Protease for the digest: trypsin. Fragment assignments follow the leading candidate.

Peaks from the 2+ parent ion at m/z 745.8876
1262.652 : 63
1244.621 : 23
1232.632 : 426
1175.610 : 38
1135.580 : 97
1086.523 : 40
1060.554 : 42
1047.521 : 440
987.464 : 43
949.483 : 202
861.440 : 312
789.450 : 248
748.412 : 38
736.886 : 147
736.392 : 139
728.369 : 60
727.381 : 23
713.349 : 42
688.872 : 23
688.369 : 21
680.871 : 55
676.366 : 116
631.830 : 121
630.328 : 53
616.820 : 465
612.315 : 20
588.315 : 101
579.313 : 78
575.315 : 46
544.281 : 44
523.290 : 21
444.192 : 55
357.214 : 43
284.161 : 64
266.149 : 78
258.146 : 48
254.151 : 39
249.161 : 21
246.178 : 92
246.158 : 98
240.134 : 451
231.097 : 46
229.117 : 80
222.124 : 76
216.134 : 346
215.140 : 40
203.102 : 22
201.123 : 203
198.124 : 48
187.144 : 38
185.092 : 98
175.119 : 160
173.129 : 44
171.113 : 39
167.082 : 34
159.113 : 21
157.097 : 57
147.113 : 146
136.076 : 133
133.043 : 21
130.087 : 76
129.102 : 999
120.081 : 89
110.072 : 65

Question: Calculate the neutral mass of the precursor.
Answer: With 1.00728 as the proton mass, (m/z − 1.00728) × 2 = 1489.761 Da.

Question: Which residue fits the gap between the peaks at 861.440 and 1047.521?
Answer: Between the peaks lies a gap of 186.081, matching tryptophan (W), for which the residue mass is 186.079.

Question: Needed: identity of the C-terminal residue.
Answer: Residue: arginine (R).

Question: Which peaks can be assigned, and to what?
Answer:
- 1047.521: y9
- 861.440: y8
- 201.123: a2
- 175.119: y1
- 736.886: prec-H2O++
- 631.830: y11++
- 676.366: y6
- 588.315: y10++
- 246.158: y2
- 229.117: b2
- 579.313: y10-H2O++
- 1262.652: y11
- 630.328: b5
- 575.315: y5
- 1175.610: y10
- 688.872: y12++ 13C
- 1244.621: y11-H2O
- 688.369: y12++
- 612.315: b5-H2O

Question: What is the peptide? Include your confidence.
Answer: DISKWNATSLEAR (prob. 99%)
Likely also present: EKPSVC(cam)PLGFEVK/2 at m/z 745.39, with y1 147.113, b2 258.146, y7 789.450, y8 949.483, y10 1135.580, y11 1232.632